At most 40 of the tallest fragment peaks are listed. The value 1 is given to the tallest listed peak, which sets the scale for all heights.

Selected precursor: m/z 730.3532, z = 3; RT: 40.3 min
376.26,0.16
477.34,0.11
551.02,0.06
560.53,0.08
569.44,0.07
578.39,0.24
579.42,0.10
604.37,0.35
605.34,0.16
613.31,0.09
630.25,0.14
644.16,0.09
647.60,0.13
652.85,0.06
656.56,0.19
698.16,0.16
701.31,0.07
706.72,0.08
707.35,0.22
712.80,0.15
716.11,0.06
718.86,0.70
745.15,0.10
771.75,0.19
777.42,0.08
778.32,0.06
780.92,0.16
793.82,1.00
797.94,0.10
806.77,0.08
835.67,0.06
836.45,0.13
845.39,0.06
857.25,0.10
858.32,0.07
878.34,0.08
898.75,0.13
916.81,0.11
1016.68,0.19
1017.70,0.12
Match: SENGLEFTSSGSANTETTK[TMT6plex] (99%)
PTMs: a TMT 6/10/11-plex tag on K19; Formula: C87[13C]4H146N23[15N]O38; Calculated mass: 2188.0334 Da; Precursor mass error: +2.0 ppm; Matched intensity: 22%; Bond coverage: 8 of 18; From protein: Non-selective voltage-gated ion channel VDAC1 (VDAC1, P21796); Protein's organism: Homo sapiens; Measured neutral mass: 2188.038 Da
Fragment assignments: {"y(1)": 376.26, "y(2)": 477.34, "y(3)": 578.39, "y(9)^2": 569.44, "y(11)^2": 656.56, "y(12)^2": 706.72, "y(14)^2": 845.39, "b(6)": 630.25, "b(7)": 777.42, "b(8)": 878.34, "y(10)^2 or b(6)-NH3": 613.31, "y(3)+i": 579.42}

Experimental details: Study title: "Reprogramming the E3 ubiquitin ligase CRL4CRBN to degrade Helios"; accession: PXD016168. Organism: Homo sapiens. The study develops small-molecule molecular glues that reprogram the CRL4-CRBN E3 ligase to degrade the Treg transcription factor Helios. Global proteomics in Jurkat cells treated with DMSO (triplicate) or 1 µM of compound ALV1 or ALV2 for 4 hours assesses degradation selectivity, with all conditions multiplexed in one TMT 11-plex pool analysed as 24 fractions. The sample: run type: fraction series; strain: Jurkat; material: cells; health: T-cell acute lymphoblastic leukemia cell line; time: 4 hours; tmt channels: vehicle (DMSO) x3, ALV1 1 µM, ALV2 1 µM; fraction: 2. The peptides come from proteins digested with trypsin. The fragmentation method was CID, and the measurements were made on Orbitrap Fusion Lumos. Fragment tolerance: 0.5 m/z.